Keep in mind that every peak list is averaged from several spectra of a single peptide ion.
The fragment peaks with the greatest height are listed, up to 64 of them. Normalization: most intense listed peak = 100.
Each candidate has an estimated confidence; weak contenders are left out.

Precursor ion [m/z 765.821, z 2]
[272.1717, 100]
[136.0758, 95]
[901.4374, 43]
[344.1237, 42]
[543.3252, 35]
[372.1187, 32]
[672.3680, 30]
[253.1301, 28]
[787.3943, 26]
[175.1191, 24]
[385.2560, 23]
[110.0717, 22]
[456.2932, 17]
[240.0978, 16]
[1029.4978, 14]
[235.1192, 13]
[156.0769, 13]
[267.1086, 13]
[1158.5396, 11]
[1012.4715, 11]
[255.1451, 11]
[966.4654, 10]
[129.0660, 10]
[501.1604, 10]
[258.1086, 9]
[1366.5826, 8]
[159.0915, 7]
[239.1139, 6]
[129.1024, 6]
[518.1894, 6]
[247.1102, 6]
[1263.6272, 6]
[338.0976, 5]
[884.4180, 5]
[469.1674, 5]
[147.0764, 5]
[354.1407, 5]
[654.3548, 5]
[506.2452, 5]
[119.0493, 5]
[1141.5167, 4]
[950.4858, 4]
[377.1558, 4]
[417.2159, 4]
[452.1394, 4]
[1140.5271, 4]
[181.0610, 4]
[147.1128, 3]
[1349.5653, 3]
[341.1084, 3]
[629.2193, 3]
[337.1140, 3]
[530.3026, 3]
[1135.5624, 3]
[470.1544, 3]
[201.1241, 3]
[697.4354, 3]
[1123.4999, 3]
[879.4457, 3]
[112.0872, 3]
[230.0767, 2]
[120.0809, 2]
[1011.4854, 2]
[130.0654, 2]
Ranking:
* YY(+44.99)EQDDESALPR: fair, 65%
* Y(+44.99)YEQDDESALPR: speculative, 30%
What each peak is (best match):
ion	m/z
y1	175.1191
y2	272.1717
y3	385.2560
y4	456.2932
y5	543.3252
y6	672.3680
y7	787.3943
b2	372.1187
b3	501.1604
b4	629.2193
y2-NH3	255.1451
y6-H2O	654.3548
y8-H2O	884.4180
y9-H2O	1012.4715
y10-H2O	1141.5167
y11-H2O	1349.5653
a2	344.1237
internal EQ-H2O	240.0978
internal EQ	258.1086
internal Y(+44.99)E	338.0976
imm(R-NH3)	112.0872
imm(Y)	136.0758

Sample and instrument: Source species: Escherichia coli. MS2 fragmentation method: HCD.